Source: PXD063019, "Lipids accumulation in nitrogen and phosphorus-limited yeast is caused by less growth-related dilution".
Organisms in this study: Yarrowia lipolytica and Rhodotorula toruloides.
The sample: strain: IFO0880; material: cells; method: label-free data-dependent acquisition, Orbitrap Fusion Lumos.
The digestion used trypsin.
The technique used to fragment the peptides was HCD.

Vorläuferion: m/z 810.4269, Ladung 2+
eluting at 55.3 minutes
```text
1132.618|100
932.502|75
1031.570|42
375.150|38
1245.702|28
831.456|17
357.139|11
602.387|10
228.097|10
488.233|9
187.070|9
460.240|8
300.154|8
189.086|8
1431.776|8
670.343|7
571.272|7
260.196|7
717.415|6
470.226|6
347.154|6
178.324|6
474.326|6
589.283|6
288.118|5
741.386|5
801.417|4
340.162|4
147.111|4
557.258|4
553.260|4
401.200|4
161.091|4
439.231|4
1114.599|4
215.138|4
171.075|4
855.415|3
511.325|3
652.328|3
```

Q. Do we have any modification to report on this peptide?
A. No reportable modification.

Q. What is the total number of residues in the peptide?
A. 16 residues in total.

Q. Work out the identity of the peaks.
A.
147.111,y1 +K
260.196,y2 +L
474.326,y4 +TI
602.387,y6 +GA
717.415,y7 +D
831.456,y8 +N
932.502,y9 +T
1031.570,y10 +V
1132.618,y11 +T
1245.702,y12 +I
1431.776,y14 +GE
189.086,b2 +ST
375.150,b4 +GE
488.233,b5 +I
589.283,b6 +T
1114.599,y11-H2O
171.075,b2-H2O
228.097,b3-H2O
357.139,b4-H2O
470.226,b5-H2O
571.272,b6-H2O
670.343,b7-H2O
161.091,a2
347.154,a4
460.240,a5
801.417,precursor-H2O++
187.070,int GE
215.138,int IT
288.118,int TGE
300.154,int GEI
401.200,int TGEI

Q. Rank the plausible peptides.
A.
  STGEITVTNDGATILK	firm

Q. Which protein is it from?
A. CCT-beta (Rt10032_c26g6817, A0A511KQZ5, Rhodotorula toruloides), residues 79 to 94; the same sequence is also encoded elsewhere (other genes: 3).